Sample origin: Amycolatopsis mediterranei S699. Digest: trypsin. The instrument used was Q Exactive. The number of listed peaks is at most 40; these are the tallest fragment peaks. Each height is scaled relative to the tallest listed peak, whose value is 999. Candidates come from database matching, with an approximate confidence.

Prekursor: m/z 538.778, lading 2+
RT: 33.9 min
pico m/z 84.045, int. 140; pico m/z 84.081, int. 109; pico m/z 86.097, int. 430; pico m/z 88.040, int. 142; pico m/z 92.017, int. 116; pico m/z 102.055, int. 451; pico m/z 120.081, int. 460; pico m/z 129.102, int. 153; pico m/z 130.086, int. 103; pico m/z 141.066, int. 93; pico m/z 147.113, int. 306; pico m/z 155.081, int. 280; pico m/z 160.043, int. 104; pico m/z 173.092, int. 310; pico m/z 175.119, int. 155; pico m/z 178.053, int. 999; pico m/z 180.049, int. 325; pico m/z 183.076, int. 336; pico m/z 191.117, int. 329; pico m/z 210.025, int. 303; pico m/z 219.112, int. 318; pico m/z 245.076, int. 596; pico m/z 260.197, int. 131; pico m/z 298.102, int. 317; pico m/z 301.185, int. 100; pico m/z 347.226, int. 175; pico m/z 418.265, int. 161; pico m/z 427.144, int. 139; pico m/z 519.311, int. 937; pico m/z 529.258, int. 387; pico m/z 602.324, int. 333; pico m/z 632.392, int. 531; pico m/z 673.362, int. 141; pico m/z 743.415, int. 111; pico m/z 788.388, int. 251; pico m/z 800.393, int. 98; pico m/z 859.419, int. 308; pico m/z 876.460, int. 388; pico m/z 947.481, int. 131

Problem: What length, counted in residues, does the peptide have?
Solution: It contains 10 residues.

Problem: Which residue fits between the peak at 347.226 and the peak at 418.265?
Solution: Gap of 71.039 observed, consistent with residue mass 71.037 for alanine (A).

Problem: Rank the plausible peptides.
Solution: EADELTASLK (0.99)

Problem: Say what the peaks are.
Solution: y1 +K 147.113, y2 +L 260.197, y3 +S 347.226, y4 +A 418.265, y5 +T 519.311, y6 +L 632.392, y8 +DE 876.460, y1-H2O 129.102, y1-NH3 130.086, y7-H2O 743.415, b2-H2O 183.076, b3-H2O 298.102, b4-H2O 427.144, a1 102.055, a2 173.092, int(DE) 245.076, imm. E-H2O 84.045, imm. K-NH3 84.081, imm. L/I 86.097, imm. D 88.040
Probably mixed in: AFADAGIDAAR (2+), giving y1 175.119, b2 219.112, y6 602.324, y7 673.362, y8 788.388, y9 859.419